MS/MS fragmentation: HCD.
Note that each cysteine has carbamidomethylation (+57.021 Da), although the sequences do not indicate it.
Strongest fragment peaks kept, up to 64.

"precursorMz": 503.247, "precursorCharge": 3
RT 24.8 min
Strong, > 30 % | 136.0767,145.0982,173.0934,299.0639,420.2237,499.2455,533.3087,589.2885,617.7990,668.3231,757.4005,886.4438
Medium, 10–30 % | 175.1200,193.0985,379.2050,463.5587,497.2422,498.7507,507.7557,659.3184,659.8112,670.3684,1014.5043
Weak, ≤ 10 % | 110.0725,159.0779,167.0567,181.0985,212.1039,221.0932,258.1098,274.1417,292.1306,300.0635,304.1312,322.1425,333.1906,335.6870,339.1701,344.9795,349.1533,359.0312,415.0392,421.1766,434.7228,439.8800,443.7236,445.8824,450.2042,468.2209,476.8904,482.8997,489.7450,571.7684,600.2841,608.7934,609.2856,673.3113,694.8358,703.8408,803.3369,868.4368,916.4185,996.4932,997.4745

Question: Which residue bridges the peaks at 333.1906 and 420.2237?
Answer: The two peaks differ by 87.0331; this matches serine (S), residue mass 87.0320.

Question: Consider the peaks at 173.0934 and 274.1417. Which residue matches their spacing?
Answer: The two peaks differ by 101.0483; this matches threonine (T), residue mass 101.0477.

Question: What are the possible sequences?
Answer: TATGYQESHLSSAR
Reliability: almost certain, 99%

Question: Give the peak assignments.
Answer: 175.12 [y1 +R] | 333.19 [y3 +SA] | 420.22 [y4 +S] | 533.31 [y5 +L] | 670.37 [y6 +H] | 335.69 [y6^2+] | 757.40 [y7 +S] | 379.21 [y7^2+] | 886.44 [y8 +E] | 443.72 [y8^2+] | 1014.50 [y9 +Q] | 507.76 [y9^2+] | 589.29 [y10^2+ +Y] | 617.80 [y11^2+ +G] | 668.32 [y12^2+ +T] | 445.88 [y12^3+] | 703.84 [y13^2+ +A] | 173.09 [b2 +TA] | 274.14 [b3 +T] | 868.44 [y8-H2O] | 434.72 [y8-H2O^2+] | 996.49 [y9-H2O] | 997.47 [y9-NH3] | 498.75 [y9-H2O^2+] | 499.25 [y9-NH3^2+] | 608.79 [y11-H2O^2+] | 609.29 [y11-NH3^2+] | 659.32 [y12-H2O^2+] | 659.81 [y12-NH3^2+] | 694.84 [y13-H2O^2+] | 145.10 [a2] | 497.24 [precursor-H2O^3+] | 159.08 [internal-TG] | 193.10 [internal-GY-CO] | 221.09 [internal-GY] | 258.11 [internal-QE] | 292.13 [internal-YQ] | 304.13 [internal-TGY-H2O] | 322.14 [internal-TGY] | 349.15 [internal-GYQ] | 421.18 [internal-YQE] | 450.20 [internal-TGYQ] | 110.07 [imm(H)] | 136.08 [imm(Y)]